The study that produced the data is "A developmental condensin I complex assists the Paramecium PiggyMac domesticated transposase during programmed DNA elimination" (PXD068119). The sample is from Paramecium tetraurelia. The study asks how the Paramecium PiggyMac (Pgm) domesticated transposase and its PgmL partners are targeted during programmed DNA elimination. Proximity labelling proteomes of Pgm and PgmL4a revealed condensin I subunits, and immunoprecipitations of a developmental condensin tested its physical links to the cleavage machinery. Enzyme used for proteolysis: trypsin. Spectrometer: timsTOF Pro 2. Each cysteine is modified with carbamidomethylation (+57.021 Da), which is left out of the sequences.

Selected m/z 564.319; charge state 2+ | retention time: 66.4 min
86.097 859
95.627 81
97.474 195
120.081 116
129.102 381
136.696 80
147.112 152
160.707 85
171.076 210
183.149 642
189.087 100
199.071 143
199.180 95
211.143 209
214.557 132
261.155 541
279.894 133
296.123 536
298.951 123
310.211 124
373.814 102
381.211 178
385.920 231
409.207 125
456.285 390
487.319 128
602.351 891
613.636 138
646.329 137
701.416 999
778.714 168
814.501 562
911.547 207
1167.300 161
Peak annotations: y6 701.416, y5 602.351, Imm-L/I 86.097, internal PL-CO 183.149, y7 814.501, y2 261.155, b3-H2O 296.123, y8^2 456.285, y1-H2O 129.102, internal PL 211.143, y8 911.547, y1 147.112, b2-H2O 199.071, y4 487.319, b4-H2O 409.207, internal PLV 310.211, a2 189.087
Interpretation: ESPLVN[+0.9840]LLNK
Confidence: almost certain
PTMs: deamidation on N6 | Elemental formula: C50H86N12O17 | Theoretical neutral mass: 1126.6234 Da | Share of listed intensity explained: 75% | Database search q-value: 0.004 | Source protein: PiggyBac transposable element-derived protein domain-containing protein (GSPATT00016627001, A0DFJ7) | Residues: 796-805 | Organism: Paramecium tetraurelia